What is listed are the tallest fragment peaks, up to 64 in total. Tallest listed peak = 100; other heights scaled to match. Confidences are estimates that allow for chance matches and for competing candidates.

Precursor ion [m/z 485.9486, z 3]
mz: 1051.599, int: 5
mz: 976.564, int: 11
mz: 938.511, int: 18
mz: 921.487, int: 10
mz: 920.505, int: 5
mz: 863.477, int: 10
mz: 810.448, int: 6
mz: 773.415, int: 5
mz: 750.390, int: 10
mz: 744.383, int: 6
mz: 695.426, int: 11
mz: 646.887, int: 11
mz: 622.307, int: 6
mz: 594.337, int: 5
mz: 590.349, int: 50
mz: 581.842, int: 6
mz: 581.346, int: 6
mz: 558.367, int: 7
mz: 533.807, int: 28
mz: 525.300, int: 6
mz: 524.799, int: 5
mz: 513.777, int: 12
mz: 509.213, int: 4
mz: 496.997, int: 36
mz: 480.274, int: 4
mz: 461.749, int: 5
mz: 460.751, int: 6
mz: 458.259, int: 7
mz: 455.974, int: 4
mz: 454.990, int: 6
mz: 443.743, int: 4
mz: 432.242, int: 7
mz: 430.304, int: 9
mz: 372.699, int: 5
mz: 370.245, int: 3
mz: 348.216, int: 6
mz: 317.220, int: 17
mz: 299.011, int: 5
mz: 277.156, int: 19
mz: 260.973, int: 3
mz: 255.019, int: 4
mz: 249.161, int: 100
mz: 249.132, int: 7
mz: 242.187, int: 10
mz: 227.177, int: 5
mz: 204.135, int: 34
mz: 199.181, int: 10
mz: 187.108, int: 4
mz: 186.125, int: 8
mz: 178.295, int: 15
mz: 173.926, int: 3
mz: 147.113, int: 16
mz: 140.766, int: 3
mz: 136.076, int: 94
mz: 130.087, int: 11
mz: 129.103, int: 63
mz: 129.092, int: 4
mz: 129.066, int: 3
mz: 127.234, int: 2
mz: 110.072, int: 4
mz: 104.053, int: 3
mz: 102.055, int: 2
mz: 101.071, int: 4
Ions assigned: 147.113 -> y1, 204.135 -> y2, 317.220 -> y3, 430.304 -> y4, 558.367 -> y5, 695.426 -> y6, 348.216 -> y6++, 810.448 -> y7, 938.511 -> y8, 533.807 -> y9++, 590.349 -> y10++, 646.887 -> y11++, 277.156 -> b2, 513.777 -> b8++, 129.103 -> y1-H2O, 130.087 -> y1-NH3, 186.125 -> y2-H2O, 187.108 -> y2-NH3, 920.505 -> y8-H2O, 921.487 -> y8-NH3, 460.751 -> y8-H2O++, 524.799 -> y9-H2O++, 581.346 -> y10-H2O++, 372.699 -> b6-NH3++, 249.161 -> a2, 480.274 -> precursor-NH3+++, 199.181 -> internal-IL-CO, 227.177 -> internal-IL, 242.187 -> internal-LK, 370.245 -> internal-LKQ, 509.213 -> internal-QDHQ, 101.071 -> immonium Q, 110.072 -> immonium H, 136.076 -> immonium Y, 525.300 -> y9-H2O++ isotope
Top candidate: YILKQDHQILGK
Match probability: 0.99
Competing matches: nothing close
Formula: C67H110N18O18
Error: -0.4 ppm
Matched intensity: 77%
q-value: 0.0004
Protein match: TATA box-binding protein-associated factor RNA polymerase I subunit A (TAF1A, Q15573)
Residues: 420-431
Residues the ladder does not order: none

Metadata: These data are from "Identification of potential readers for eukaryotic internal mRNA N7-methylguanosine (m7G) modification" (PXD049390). The specimen is from Homo sapiens. Protease used: trypsin. For these measurements the instrument was Orbitrap Fusion Lumos.